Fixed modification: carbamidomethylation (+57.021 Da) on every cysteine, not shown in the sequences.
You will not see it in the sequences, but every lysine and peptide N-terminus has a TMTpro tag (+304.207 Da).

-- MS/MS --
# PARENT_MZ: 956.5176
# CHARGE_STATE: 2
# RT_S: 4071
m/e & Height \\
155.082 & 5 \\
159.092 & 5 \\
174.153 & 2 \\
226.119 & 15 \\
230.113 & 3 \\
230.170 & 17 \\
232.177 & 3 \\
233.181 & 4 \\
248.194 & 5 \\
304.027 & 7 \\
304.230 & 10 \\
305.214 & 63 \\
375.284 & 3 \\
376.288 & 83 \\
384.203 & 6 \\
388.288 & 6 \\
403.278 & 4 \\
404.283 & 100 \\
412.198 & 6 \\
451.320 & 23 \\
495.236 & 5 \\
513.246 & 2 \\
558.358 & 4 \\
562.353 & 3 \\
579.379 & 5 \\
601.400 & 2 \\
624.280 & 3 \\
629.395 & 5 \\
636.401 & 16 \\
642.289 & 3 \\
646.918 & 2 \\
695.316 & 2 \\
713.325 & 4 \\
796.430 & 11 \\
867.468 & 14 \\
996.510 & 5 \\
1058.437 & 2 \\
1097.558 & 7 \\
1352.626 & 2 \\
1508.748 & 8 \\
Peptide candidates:
1. VPGAWTEACGQK (99%)
Modifications: only the fixed ones
Measured neutral mass: 1911.021 Da
Order taken from the database: P2-G3
Matched peaks:
mz,ion
155.082,internal PG
159.092,Imm-W
226.119,internal PGA
305.214,whole tag
376.288,a1
404.283,b1
412.198,internal PGAW
451.320,y1
513.246,internal PGAWT
558.358,b3
562.353,y2-17
579.379,y2
601.400,a4
629.395,b4
636.401,y3
642.289,internal PGAWTE
796.430,y4
867.468,y5
996.510,y6
1097.558,y7
1508.748,y11

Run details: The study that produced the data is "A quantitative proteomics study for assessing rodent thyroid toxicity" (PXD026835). The sample was prepared from Rattus norvegicus. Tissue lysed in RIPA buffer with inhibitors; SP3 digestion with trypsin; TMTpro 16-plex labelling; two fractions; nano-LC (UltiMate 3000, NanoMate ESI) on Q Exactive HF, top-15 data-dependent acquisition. Sample details: strain: Wistar (RjHan:WI), male; material: liver; fraction: 1. The peptides result from digestion with trypsin. The measurements used Q Exactive HF as the mass spectrometer and HCD for fragmentation.